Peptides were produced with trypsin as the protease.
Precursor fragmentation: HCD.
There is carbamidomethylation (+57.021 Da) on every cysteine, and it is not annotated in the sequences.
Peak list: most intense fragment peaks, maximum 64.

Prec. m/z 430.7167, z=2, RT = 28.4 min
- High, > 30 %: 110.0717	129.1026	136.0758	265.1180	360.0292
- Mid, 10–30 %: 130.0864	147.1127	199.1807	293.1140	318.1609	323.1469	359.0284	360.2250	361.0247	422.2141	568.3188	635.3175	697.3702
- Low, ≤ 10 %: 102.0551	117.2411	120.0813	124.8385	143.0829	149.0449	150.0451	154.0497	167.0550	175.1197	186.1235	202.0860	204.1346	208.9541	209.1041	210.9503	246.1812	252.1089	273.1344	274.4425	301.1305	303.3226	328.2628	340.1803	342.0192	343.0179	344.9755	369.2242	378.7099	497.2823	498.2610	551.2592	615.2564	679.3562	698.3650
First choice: YEQAPPR (0.80); or anything else (0.20)
Neutral mass: 859.419 Da
Fragment assignments: Imm-E 102.0551, Imm-Y 136.0758, y1 175.1197, a2 265.1180, b2 293.1140, y6-H2O++ 340.1803, y3 369.2242, y5 568.3188, y6-H2O 679.3562, y6 697.3702